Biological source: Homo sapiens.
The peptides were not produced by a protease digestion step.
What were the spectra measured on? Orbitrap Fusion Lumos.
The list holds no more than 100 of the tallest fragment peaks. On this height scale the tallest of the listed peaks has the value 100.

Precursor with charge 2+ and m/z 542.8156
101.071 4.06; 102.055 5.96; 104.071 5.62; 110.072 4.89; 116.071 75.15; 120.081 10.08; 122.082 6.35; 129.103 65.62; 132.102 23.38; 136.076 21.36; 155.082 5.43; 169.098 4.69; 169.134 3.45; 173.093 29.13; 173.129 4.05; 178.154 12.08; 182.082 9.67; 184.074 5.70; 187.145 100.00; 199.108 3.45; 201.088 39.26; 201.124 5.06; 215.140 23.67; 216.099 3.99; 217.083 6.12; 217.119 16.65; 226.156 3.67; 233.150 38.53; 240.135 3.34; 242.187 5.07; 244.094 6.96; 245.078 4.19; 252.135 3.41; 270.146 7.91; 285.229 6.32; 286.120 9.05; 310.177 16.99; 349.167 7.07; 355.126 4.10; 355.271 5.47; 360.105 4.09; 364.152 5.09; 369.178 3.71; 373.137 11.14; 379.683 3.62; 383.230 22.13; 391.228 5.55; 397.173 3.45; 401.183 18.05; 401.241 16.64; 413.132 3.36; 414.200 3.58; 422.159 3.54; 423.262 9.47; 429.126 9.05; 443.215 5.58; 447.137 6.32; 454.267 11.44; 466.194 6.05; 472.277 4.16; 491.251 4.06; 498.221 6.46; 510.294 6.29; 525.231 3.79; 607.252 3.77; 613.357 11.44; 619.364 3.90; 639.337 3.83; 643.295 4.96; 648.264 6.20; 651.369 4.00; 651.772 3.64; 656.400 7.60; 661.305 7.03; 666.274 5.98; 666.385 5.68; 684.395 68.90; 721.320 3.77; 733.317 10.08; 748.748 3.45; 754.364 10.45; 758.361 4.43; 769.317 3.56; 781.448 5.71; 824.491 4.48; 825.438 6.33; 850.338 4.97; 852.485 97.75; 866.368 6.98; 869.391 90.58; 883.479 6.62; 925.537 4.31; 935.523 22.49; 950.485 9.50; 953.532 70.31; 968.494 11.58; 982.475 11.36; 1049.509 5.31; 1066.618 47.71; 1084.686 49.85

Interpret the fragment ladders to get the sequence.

The neutral mass calculated from the precursor m/z 542.8156 and charge 2+ is 1083.617 Da.

y ions: C-terminus first, starting mass water plus a proton (19.018):
y1 132.102: +113.084 = L/I
y2 233.150: +101.048 = T
y4 401.241: +168.091 = maybe A + P; order not shown
y5 472.277: +71.036 = A
Last y -> MH+ (whole peptide): 612.35 = residues left unassigned

The b series goes from the N-terminus, and its starting value is a proton (1.007):
b2 242.187: +241.180 = maybe K + L/I; order not shown
b3 355.271: +113.084 = L/I
b5 613.357: +258.086 = maybe E + E
b6 684.395: +71.038 = A
b7 781.448: +97.053 = P
b8 852.485: +71.037 = A
b9 953.532: +101.047 = T
The whole peptide (MH+ - H2O) lies 113.08 above the last b ion, matching L/I

Reading, N- to C-terminus: [241.180 Da]L[258.086 Da]APATL (unresolved stretches are given as masses). Read L as L or I.

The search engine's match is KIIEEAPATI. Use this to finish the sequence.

KI weighs 241.179, for the gap of 241.180.
EE weighs 258.085, for the gap of 258.086.
Calculated mass 1083.618 Da; observed 1083.617 Da.

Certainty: confident, 99%
Annotation:
132.10: y1+
233.15: y2+
401.24: y4+
472.28: y5+
242.19: b2+
355.27: b3+
613.36: b5+
684.40: b6+
781.45: b7+
391.23: b7++
852.49: b8+
953.53: b9+
215.14: y2-H2O+
383.23: y4-H2O+
454.27: y5-H2O+
825.44: y8-H2O+
666.39: b6-H2O+
935.52: b9-H2O+
656.40: a6+
824.49: a8+
925.54: a9+
240.14: internal APA
252.14: internal PAT-H2O
270.15: internal PAT
369.18: internal EAPA
443.22: internal IEEA
102.06: imm E
Apparently also in the isolation window: TLDDESLKY/2 at m/z 542.26, with y1+ 182.08, y2+ 310.18, y3+ 423.26, y4+ 510.29, y5+ 639.34, y6+ 754.36, y7+ 869.39, y8+ 982.48